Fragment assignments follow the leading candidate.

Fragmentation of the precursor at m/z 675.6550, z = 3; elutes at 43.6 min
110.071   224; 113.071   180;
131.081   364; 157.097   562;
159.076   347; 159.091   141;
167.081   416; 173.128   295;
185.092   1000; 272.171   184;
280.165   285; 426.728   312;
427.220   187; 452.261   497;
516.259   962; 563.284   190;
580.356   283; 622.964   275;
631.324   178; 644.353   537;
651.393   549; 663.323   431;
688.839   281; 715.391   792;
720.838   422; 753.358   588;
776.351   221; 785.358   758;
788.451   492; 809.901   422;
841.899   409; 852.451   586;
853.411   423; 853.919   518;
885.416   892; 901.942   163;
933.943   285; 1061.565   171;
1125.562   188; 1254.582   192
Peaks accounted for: 272.171 is y2; 516.259 is y4; 644.353 is y5; 715.391 is y6; 852.451 is y7; 426.728 is y7^2; 1125.562 is y9; 563.284 is y9^2; 663.323 is y11^2; 720.838 is y12^2; 785.358 is y13^2; 841.899 is y14^2; 885.416 is y15^2; 933.943 is y16^2; 622.964 is y16^3; 159.076 is b2; 452.261 is y4-CH4SO; 580.356 is y5-CH4SO; 651.393 is y6-CH4SO; 788.451 is y7-CH4SO; 1061.565 is y9-CH4SO; 631.324 is y11-CH4SO^2; 688.839 is y12-CH4SO^2; 753.358 is y13-CH4SO^2; 776.351 is y13-H2O^2; 809.901 is y14-CH4SO^2; 901.942 is y16-CH4SO^2; 131.081 is a2; 157.097 is internal PS-CO; 167.081 is internal PS-H2O; 185.092 is internal PS; 427.220 is internal PSIE; 110.071 is imm H; 159.091 is imm W
Leading candidate: GTPSIEDAESWHAKPM[+15.9949]PR - 0.99
Modified residues: oxidation on M16
Formula: C87H133N25O29S
Mass error: +0.5 ppm
Share of listed intensity explained: 88%
Backbone bonds with an ion: 12 of 17
Protein match: Transketolase-like protein 1 (TKTL1, P51854)
Position in protein: 221-238

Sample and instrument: Species of origin: Homo sapiens. Digestion enzyme: trypsin. Note that fragmentation was by HCD.